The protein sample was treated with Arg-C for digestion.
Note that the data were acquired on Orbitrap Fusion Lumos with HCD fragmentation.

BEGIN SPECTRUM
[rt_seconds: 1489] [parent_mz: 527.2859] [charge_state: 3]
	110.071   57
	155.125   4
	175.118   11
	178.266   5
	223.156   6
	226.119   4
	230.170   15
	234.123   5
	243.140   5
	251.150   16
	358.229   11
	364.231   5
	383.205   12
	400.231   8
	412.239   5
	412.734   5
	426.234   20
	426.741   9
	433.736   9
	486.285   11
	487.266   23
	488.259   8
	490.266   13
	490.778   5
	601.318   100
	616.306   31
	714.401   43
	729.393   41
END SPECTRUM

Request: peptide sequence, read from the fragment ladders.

The neutral mass calculated from the precursor m/z 527.2859 and charge 3+ is 1578.836 Da.

The y-ion series, read from the C-terminus, with a start of 19.018 (water plus a proton):
y1 175.118: +156.100 = R
y3 400.231: +225.113 = possibly P + Q
y4 487.266: +87.035 = S
y5 616.306: +129.040 = E
y6 729.393: +113.087 = L/I
Delta (MH+ - last y): 850.45 = an unassigned stretch

b ions: N-terminus first, starting mass one proton (1.007):
b1 358.229: +357.222 = Q with the terminal +229.16
b2 486.285: +128.056 = Q
b3 601.318: +115.033 = D
b4 714.401: +113.083 = L/I

From b 714.401, y 729.393 and the neutral mass: 137.06 = H

Partial sequence: [TMT6plex]-QQDLHLES<gap 225.113>R. L is written for L/I.

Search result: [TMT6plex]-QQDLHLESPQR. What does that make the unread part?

- PQ: calculated 225.111, observed 225.113
Peptide mass: 1578.832 Da (calculated).

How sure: confident
Peak identities:
m/z 110.071: H immonium
m/z 175.118: y1
m/z 223.156: int LH-CO
m/z 226.119: int PQ
m/z 230.170: cleaved tag
m/z 251.150: int LH
m/z 358.229: b1
m/z 383.205: y3-NH3
m/z 400.231: y3
m/z 426.234: b5(2+)
m/z 486.285: b2
m/z 487.266: y4
m/z 490.266: y8(2+)
m/z 601.318: b3
m/z 616.306: y5
m/z 714.401: b4
m/z 729.393: y6